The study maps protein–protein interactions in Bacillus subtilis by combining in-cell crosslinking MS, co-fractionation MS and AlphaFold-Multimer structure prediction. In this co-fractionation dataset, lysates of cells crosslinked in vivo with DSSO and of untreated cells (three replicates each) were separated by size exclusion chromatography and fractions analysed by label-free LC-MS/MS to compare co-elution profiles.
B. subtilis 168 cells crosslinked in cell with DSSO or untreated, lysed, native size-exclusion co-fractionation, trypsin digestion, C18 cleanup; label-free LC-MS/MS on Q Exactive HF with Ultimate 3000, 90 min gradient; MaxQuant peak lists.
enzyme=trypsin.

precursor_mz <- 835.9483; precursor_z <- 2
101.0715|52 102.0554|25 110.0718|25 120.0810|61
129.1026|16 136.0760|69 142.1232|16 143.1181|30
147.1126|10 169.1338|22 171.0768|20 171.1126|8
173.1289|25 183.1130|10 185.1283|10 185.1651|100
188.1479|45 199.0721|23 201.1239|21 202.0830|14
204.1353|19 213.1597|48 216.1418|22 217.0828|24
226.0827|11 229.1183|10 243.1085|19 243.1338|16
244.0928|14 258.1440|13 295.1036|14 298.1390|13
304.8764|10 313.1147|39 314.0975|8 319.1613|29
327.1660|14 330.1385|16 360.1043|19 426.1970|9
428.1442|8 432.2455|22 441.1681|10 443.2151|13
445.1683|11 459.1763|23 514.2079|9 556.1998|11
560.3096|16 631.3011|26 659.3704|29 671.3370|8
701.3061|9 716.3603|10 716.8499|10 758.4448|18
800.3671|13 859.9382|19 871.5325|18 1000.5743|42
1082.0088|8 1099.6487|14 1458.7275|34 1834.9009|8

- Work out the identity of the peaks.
  101.0715 [imm. Q], 102.0554 [imm. E], 129.1026 [y1-H2O], 147.1126 [y1], 185.1651 [a2], 204.1353 [y2], 213.1597 [b2], 319.1613 [y3], 360.1043 [int. DDE], 432.2455 [y4], 443.2151 [b4], 459.1763 [int. VDDE], 560.3096 [y5], 659.3704 [y6], 671.3370 [b6], 758.4448 [y7], 800.3671 [b7], 871.5325 [y8], 1000.5743 [y9], 1099.6487 [y10], 1458.7275 [y13]

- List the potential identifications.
  1) LVDDEVEIVVQLN[Deamidated]GK (very strong)

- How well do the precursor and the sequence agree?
  Expected m/z 835.9460; deviation +2.8 ppm.

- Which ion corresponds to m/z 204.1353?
  For m/z 204.1353, the assignment is y2: the last 2 residues (GK), charge 1+.

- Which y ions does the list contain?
  y1, y2, y3, y4, y5, y6, y7, y8, y9, y10 and y13.

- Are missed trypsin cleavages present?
  Count: 0.